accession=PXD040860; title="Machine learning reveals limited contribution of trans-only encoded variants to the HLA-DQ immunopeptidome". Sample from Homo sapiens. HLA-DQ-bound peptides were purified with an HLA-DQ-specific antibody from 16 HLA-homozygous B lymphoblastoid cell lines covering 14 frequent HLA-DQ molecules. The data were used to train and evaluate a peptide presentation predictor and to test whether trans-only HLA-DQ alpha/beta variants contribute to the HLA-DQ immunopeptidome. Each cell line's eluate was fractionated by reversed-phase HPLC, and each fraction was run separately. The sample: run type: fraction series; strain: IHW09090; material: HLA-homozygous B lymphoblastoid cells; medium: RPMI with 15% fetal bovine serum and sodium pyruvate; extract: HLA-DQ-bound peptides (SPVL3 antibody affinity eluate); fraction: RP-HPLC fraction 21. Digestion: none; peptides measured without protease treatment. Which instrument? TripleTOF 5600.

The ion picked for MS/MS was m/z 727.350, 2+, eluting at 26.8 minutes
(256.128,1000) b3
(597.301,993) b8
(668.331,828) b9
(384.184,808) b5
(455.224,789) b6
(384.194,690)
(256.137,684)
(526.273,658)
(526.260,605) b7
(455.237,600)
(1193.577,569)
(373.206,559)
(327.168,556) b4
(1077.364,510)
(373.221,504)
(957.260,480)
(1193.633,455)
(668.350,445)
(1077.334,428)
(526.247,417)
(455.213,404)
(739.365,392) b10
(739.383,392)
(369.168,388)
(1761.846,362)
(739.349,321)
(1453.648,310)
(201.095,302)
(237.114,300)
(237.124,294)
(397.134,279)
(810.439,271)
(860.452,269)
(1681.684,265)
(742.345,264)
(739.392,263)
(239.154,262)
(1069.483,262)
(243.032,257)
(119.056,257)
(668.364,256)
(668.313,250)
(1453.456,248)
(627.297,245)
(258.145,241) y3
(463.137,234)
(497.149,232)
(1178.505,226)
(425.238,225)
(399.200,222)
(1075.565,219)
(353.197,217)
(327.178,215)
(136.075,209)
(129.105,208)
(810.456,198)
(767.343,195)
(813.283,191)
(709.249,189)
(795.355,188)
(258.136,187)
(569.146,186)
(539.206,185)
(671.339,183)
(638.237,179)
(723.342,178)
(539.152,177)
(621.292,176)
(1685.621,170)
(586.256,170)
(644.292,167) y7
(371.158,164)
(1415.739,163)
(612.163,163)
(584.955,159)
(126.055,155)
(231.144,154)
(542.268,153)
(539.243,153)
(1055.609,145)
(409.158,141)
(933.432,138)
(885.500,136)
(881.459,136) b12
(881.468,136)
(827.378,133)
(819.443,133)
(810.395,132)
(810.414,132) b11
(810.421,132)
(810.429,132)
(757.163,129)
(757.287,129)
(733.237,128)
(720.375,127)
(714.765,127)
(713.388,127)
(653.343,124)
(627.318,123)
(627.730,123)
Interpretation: [Acetyl]-AAAAGAAAAAAAEGEAPA
Assignment confidence: 0.99
Theoretical neutral mass: 1452.6845 Da
Intensity explained: 23%
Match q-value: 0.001
Protein: Histone-lysine N-methyltransferase EHMT2 (EHMT2, Q96KQ7)
Location: 2-19